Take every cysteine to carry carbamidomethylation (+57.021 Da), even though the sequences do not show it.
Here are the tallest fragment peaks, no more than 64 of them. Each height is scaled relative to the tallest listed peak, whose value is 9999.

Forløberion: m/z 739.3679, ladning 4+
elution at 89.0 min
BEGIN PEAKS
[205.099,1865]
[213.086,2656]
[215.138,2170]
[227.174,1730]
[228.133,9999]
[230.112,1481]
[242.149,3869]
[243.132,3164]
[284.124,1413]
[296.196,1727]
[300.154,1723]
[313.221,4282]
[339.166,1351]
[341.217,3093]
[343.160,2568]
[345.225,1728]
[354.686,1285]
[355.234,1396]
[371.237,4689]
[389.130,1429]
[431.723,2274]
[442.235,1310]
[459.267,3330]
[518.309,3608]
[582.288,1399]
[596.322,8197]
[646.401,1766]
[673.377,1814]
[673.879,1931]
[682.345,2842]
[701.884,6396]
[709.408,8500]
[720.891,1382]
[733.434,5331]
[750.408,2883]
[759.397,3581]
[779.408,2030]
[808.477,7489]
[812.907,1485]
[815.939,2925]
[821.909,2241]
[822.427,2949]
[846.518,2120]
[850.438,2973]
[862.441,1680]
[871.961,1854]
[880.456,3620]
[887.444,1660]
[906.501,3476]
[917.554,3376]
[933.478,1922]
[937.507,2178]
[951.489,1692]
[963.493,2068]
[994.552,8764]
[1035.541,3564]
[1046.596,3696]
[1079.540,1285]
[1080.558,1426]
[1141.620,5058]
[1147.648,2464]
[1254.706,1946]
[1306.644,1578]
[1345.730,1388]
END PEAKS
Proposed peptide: APDLREPATQTMSDGELFWVIHNGIR isolated at M+1
Confidence: 90%
Lower-ranked matches: none in contention
Share of listed intensity explained: 38%
Cleavages seen: 17 of 25
Precursor neutral mass: 2953.442 Da (M+1 peak)
Fragment assignments: y3 345.225, y4 459.267, y5 596.322, y6 709.408, y7 808.477, y8 994.552, y9 1141.620, y10 1254.706, y12^2 720.891, y14^2 821.909, y15^2 887.444, b3 284.124, b6 682.345, b7 779.408, b8 850.438, b9 951.489, b10 1079.540, y4-17 442.235, y14-18^2 812.907, b9-18 933.478, b11-17^2 582.288, internal GEL 300.154, internal SDGE 389.130
Likely also present: VGALLELDGPTTEALSKFPVR (3+), giving b3 228.133, b4 341.217, y3 371.237, y4 518.309, y5 646.401, y6 733.434, y7 846.518, y8 917.554, y9 1046.596, y10 1147.648

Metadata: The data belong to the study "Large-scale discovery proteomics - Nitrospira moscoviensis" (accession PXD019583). The origin of the sample is Nitrospira moscoviensis. Recorded for this sample: run type: fraction series; strain: M-1; genome: NZ_CP011801.1; material: cells; medium: NOB mineral salts medium with nitrite; setting: membrane bioreactor, steady state; extract: soluble protein fraction, high pH reversed-phase fractionated; fraction: high pH fraction 6. The sample was digested using trypsin. Recorded on Q Exactive.